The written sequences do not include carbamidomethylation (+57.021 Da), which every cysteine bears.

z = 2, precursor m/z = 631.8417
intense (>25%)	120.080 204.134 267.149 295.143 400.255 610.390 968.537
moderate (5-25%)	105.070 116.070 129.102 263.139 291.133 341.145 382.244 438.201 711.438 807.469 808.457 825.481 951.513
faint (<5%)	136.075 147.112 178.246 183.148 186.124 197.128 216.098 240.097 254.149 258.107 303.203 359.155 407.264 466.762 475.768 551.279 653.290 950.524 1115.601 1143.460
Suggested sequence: FFE(+14.02)NTPIPVGK
Confidence in the match: good, 90%
Modifications: methylation on E3
Molecular formula: C61H91N13O16
Calculated monoisotopic mass: 1261.6707 Da
Error: -1.4 ppm
Order not fixed by the main ion series: P6-I7
Fragment annotation:
immonium F	120.080
y1-18	129.102
y1	147.112
y2-18	186.124
internal PV	197.128
y2	204.134
internal NT	216.098
internal E(+14.02)N-18	240.097
internal PVG	254.149
internal E(+14.02)N	258.107
internal FE(+14.02)-28	263.139
a2	267.149
internal FE(+14.02)	291.133
b2	295.143
y3	303.203
internal E(+14.02)NT-18	341.145
internal E(+14.02)NT	359.155
y4-18	382.244
y4	400.255
internal PIPV	407.264
b3	438.201
y9-18(2+)	475.768
y6	610.390
b5	653.290
y7	711.438
y8-18	807.469
y8-17	808.457
y8	825.481
y9-18	950.524
y9-17	951.513
y9	968.537
y10	1115.601

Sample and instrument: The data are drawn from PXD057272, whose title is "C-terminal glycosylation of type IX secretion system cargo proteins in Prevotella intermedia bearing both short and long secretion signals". Taxonomy: Prevotella intermedia ATCC 25611 = DSM 20706. Enzyme: trypsin. Instrument: Orbitrap Fusion Lumos, HCD.